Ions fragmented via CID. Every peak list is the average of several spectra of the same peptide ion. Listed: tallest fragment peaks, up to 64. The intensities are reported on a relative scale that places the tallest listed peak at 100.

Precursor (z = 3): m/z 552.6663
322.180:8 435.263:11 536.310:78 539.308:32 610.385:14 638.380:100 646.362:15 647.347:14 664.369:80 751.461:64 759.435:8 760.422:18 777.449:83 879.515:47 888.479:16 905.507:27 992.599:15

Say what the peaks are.
322.180 is y2 +FR, 435.263 is y3 +I, 536.310 is y4 +T, 664.369 is y5 +Q, 777.449 is y6 +L, 905.507 is y7 +Q, 539.308 is b5, 638.380 is b6 +V, 751.461 is b7 +L, 879.515 is b8 +Q, 992.599 is b9 +L, 646.362 is y5-H2O, 647.347 is y5-NH3, 759.435 is y6-H2O, 760.422 is y6-NH3, 888.479 is y7-NH3, 610.385 is a6

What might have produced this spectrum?
  KPLAEVLQLQTIFR 99%

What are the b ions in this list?
b5, b6, b7, b8 and b9.

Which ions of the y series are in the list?
y2, y3, y4, y5, y6 and y7.

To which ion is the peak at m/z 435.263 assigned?
m/z 435.263, ion y3, the last 3 residues (IFR), charge 1+.

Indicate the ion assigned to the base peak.
m/z 638.380 represents b6, namely the first 6 residues (KPLAEV), charge 1+.